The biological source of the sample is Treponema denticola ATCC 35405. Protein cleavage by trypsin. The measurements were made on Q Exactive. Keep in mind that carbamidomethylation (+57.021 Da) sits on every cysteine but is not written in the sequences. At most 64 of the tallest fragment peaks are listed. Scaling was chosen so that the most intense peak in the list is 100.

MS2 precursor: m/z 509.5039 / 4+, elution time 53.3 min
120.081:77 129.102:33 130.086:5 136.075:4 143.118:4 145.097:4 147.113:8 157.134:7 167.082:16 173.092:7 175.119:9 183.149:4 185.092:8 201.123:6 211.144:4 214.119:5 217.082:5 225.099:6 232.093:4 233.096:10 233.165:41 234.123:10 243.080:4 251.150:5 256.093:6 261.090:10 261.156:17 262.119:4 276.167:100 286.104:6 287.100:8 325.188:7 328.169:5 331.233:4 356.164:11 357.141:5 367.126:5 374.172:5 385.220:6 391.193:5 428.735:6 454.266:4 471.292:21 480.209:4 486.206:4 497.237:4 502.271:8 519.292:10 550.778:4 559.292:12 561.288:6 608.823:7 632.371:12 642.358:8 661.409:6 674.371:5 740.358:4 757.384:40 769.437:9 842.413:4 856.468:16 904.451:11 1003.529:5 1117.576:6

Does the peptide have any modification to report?
None.

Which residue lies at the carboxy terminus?
R, that is, arginine.

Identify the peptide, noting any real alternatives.
EMIATDSAVNFSHIKDTR
Certainty: confident, 99%
Could also be: none

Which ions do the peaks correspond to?
| m/z | ion |
|---|---|
| 175.119 | y1 +R |
| 276.167 | y2 +T |
| 391.193 | y3 +D |
| 519.292 | y4 +K |
| 632.371 | y5 +I |
| 769.437 | y6 +H |
| 385.220 | y6++ |
| 856.468 | y7 +S |
| 428.735 | y7++ |
| 1003.529 | y8 +F |
| 502.271 | y8++ |
| 1117.576 | y9 +N |
| 559.292 | y9++ |
| 608.823 | y10++ +V |
| 261.090 | b2 +EM |
| 374.172 | b3 +I |
| 550.778 | y9-NH3++ |
| 243.080 | b2-H2O |
| 356.164 | b3-H2O |
| 233.096 | a2 |
| 145.097 | AT-CO internal |
| 173.092 | AT internal |
| 214.119 | VN internal |
| 217.082 | TD internal |
| 225.099 | SH internal |
| 234.123 | NF-CO internal |
| 251.150 | HI internal |
| 262.119 | NF internal |
| 486.206 | NFSH internal |
| 120.081 | imm F |

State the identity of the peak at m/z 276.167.
m/z 276.167 is assigned as y2, that is, the last 2 residues (TR), charge 1+.

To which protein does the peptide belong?
Oligopeptide/dipeptide ABC transporter, peptide-binding protein (TDE_1273, Q73N82), residues 443 to 460.